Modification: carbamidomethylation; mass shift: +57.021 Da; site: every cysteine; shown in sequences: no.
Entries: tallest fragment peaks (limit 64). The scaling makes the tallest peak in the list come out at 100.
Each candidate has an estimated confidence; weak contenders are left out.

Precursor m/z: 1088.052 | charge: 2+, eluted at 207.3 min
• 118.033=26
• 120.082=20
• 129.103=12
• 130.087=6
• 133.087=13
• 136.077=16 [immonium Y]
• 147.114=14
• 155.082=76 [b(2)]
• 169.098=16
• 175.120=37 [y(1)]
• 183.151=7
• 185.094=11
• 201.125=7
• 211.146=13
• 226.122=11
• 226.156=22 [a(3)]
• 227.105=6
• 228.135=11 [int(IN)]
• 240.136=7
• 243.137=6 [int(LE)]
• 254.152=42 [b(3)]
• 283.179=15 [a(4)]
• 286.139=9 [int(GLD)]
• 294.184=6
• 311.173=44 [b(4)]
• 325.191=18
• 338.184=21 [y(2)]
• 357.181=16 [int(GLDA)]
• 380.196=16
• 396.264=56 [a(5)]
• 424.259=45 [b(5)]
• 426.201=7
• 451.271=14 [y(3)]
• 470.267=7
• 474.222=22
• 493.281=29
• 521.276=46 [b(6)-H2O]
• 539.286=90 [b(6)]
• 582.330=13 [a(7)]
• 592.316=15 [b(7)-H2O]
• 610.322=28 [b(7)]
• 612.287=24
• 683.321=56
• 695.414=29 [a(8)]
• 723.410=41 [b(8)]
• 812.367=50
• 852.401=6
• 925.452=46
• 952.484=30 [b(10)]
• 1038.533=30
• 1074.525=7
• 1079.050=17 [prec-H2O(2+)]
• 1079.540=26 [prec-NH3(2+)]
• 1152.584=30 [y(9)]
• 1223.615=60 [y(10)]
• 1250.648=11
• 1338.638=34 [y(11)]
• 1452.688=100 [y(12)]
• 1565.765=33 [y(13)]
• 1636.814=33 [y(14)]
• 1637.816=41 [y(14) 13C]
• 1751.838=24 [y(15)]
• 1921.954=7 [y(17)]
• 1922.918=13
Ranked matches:
  PGVGLDAINDAN(+0.98)LLEACIYR | high, 99%
PTMs: deamidation on N12
Chemical formula: C94H151N25O32S
Calculated monoisotopic mass: 2174.0678 Da
Explained intensity: 69%
Cleavages seen: 13 of 19
Protein match: Farnesyl pyrophosphate synthase (FDPS, P14324)
Location: 188-207
Neutral mass: 2174.089 Da
Residues the ladder does not order: P1-G2, N12-C17

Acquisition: The sample was obtained from Homo sapiens. Sample details: method: Q Exactive, LC-MS/MS. The digestion used trypsin. These are HCD spectra.